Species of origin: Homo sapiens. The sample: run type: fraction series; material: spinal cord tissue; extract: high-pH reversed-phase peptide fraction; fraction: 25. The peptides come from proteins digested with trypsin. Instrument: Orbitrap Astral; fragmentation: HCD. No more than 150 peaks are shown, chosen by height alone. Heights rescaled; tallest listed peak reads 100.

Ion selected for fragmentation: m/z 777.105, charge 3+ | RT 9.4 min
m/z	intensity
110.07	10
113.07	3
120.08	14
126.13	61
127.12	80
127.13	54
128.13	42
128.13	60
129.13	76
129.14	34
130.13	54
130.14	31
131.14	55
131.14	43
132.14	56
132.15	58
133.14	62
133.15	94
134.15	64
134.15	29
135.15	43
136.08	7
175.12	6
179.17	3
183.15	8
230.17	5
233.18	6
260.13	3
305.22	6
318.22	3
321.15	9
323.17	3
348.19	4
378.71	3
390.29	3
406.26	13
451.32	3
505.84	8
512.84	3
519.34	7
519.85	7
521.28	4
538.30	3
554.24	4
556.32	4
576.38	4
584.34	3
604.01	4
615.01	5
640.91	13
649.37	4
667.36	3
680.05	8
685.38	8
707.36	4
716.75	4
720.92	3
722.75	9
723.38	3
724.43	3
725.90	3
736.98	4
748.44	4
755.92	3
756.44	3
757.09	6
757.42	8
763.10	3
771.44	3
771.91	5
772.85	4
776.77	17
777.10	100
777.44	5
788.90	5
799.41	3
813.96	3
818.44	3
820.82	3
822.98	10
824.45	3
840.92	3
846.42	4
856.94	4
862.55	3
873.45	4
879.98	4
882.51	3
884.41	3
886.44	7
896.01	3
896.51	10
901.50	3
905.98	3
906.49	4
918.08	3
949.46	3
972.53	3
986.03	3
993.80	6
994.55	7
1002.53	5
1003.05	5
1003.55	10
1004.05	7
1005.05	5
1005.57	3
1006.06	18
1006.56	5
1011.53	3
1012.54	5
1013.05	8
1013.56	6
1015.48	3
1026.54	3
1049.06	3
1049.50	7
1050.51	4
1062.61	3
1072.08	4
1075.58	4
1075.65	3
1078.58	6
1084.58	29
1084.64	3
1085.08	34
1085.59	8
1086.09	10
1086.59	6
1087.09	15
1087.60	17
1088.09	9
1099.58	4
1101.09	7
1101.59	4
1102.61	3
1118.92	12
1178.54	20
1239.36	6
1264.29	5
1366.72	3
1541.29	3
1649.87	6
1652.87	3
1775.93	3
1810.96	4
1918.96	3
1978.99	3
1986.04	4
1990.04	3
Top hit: [TMTpro]-TISK[TMTpro]LEYSNFSIRY
Confidence: near certain, 99%
Mods: a TMTpro tag on the N-terminus and a TMTpro tag on K4 | Intensity explained: 68% | Bond coverage: 9 of 13 | From protein: Acylphosphatase-2 (ACYP2, P14621) | Protein positions: 86-99 | Precursor neutral mass: 2328.293 Da | Order not shown by the fragments: S3-K4, S11-Y14
Peak annotations: imm. F at 120.08, reporter ion at 126.13, reporter ion at 127.12, reporter ion at 127.13, reporter ion at 128.13, reporter ion at 128.13, reporter ion at 129.13, reporter ion at 129.14, reporter ion at 130.13, reporter ion at 130.14, reporter ion at 131.14, reporter ion at 131.14, reporter ion at 132.14, reporter ion at 132.15, reporter ion at 133.14, reporter ion at 133.15, reporter ion at 134.15, reporter ion at 134.15, reporter ion at 135.15, imm. Y at 136.08, y2-NH3 at 321.15, internal-FSI at 348.19, b1 at 406.26, b2 at 519.34, b4^2+ at 519.85, y4-NH3 at 521.28, y4 at 538.30, b5^2+ at 576.38, b6^2+ at 640.91, y5-H2O at 667.36, p-NH3^3+ at 771.44, p^3+ at 777.10, p^3+ isotope at 777.44, y6 at 799.41, b9-H2O^2+ at 813.96, b9^2+ at 822.98, y7 at 886.44, b10^2+ at 896.51, y12^2+ at 905.98, y12^2+ isotope at 906.49, y8 at 1049.50, y9 at 1178.54, y12 at 1810.96